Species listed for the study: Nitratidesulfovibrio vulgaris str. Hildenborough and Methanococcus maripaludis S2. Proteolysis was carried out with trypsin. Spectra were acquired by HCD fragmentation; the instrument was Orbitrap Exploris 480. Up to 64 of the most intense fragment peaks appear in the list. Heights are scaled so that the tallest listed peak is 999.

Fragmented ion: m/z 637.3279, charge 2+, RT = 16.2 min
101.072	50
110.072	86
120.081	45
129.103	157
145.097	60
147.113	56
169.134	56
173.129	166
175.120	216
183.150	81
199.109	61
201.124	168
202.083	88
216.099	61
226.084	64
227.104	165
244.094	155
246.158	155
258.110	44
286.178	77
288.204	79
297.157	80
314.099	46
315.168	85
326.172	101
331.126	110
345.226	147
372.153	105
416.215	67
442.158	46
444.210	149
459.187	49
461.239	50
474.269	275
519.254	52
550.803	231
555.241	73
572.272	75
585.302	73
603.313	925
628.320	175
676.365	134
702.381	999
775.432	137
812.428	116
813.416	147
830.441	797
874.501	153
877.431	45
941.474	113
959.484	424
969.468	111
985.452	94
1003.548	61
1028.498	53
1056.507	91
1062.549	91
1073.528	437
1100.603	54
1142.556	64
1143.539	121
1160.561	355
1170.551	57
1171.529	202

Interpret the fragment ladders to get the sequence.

The precursor, m/z 637.3279 with charge state 2+, has neutral mass 1272.641 Da.

y ions, from the C-terminus, starting at water plus a proton (19.018):
y1 175.120: +156.102 = R
y2 246.158: +71.038 = A
y3 345.226: +99.068 = V
y4 474.269: +129.043 = E
y5 603.313: +129.044 = E
y6 702.381: +99.068 = V
y7 830.441: +128.060 = Q
y8 959.484: +129.043 = E
y9 1073.528: +114.044 = N
y10 1160.561: +87.033 = S
Step from the final y ion to the whole peptide (MH+): 113.09 = L/I

Reading from the N-terminal end, the b series starts at a proton (1.007):
b2 201.124: +200.117 = maybe L/I + S, or T + V; order not shown
b3 315.168: +114.044 = N
b4 444.210: +129.042 = E
b5 572.272: +128.062 = Q
b ion 1028.498: +456.226 = a gap, left open
Taking water and the last b ion from MH+ leaves 227.14 = maybe A + R, or L/I + N, or Q + V; order not shown

Peptide match LSNEQVEEVAR; calc. mass 1272.631 Da. The steps do not tell L from I, so the letters chosen there are not shown by the ladders.

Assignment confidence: 99%
Explained peaks: 101.072 (Imm-Q); 173.129 (a2); 175.120 (y1); 201.124 (b2); 202.083 (internal SN); 216.099 (internal NE-CO); 226.084 (internal NE-H2O); 244.094 (internal NE); 246.158 (y2); 258.110 (internal EQ); 297.157 (b3-H2O); 315.168 (b3); 331.126 (internal SNE); 345.226 (y3); 372.153 (internal NEQ); 416.215 (a4); 444.210 (b4); 459.187 (internal SNEQ); 474.269 (y4); 555.241 (b5-NH3); 572.272 (b5); 585.302 (y5-H2O); 603.313 (y5); 628.320 (p-H2O²⁺); 702.381 (y6); 812.428 (y7-H2O); 813.416 (y7-NH3); 830.441 (y7); 941.474 (y8-H2O); 959.484 (y8); 1028.498 (b9); 1056.507 (y9-NH3); 1073.528 (y9); 1142.556 (y10-H2O); 1143.539 (y10-NH3); 1160.561 (y10)